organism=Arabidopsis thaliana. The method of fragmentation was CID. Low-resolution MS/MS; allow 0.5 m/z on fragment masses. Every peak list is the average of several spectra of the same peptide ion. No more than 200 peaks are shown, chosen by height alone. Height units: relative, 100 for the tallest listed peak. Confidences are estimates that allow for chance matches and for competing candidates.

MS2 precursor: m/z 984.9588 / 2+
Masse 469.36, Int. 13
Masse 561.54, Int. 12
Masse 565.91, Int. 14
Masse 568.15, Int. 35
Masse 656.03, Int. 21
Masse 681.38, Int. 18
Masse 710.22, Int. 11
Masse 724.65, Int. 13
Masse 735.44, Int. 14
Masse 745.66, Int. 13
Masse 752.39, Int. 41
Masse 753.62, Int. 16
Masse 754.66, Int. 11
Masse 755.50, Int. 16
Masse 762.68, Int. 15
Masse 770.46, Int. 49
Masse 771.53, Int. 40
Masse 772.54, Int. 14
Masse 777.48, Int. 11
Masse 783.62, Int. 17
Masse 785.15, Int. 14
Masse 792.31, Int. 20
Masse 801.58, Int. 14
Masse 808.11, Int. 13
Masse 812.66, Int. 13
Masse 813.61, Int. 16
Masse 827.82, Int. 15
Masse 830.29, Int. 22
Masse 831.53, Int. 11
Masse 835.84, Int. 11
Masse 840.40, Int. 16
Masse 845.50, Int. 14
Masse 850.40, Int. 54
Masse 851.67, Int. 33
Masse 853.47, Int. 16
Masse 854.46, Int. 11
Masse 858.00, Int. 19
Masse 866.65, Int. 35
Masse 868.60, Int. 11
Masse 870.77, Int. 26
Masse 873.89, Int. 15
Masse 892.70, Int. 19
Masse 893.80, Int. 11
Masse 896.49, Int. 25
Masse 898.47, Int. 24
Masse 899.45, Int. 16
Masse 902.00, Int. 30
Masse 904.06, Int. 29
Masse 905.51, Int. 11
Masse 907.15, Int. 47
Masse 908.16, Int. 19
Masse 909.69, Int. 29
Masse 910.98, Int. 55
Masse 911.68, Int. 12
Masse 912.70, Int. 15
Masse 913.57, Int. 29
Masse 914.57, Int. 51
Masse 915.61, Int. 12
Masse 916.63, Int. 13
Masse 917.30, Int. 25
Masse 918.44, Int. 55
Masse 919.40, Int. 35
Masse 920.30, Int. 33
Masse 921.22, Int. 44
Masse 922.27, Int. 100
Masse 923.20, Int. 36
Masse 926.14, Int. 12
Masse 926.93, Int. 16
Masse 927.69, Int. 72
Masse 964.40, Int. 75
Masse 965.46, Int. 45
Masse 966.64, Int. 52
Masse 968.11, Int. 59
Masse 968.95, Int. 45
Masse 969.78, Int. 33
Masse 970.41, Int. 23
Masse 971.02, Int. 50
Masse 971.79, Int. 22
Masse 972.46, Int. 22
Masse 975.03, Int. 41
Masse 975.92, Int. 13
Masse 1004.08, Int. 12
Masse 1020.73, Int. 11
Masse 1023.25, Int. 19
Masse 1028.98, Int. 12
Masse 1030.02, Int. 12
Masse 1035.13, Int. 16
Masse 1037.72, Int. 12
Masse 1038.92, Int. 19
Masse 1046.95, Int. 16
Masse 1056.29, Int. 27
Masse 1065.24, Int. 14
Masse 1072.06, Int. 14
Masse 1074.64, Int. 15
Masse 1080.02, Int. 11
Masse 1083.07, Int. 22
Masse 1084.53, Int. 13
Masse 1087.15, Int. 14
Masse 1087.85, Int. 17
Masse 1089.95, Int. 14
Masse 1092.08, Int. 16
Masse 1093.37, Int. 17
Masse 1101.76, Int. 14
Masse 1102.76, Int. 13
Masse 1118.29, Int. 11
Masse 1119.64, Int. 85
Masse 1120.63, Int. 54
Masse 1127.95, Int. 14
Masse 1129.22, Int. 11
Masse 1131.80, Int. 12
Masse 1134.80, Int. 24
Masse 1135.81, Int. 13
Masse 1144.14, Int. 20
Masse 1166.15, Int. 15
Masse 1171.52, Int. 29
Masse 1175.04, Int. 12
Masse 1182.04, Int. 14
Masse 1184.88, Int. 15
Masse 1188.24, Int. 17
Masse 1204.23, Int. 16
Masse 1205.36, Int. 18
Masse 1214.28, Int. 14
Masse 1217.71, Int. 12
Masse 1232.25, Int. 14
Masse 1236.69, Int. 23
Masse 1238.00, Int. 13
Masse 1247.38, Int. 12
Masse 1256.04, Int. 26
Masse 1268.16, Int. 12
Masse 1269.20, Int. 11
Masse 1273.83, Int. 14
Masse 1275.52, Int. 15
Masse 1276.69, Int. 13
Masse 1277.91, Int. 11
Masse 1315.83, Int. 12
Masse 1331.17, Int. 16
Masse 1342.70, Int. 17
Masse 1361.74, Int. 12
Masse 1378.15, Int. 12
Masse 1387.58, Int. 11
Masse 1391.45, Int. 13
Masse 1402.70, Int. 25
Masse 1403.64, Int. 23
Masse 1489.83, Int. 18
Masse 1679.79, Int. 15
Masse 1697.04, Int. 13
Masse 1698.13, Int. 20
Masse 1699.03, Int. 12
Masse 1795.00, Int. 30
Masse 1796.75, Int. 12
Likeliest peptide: (+28.03)-QRS(+79.97)SPADFFTYLASDK(+28.03)
Posterior probability: 0.50
Alternative assignments: (+28.03)-QRSS(+79.97)PADFFTYLASDK(+28.03), 0.40
Source protein: Transcription factor bHLH128 (BHLH128, Q8H102)
Protein positions: 142-157
Organism: Arabidopsis thaliana
Interpreted peaks (best match): 469.36 -> b4-H3PO4, 735.44 -> b6, 752.39 -> b7-H3PO4, 850.40 -> b7, 907.15 -> y15²⁺, 972.46 -> y8, 1119.64 -> y9, 1120.63 -> y9+i, 1402.70 -> y12, 1403.64 -> y12+i, 1489.83 -> y13, 1679.79 -> b14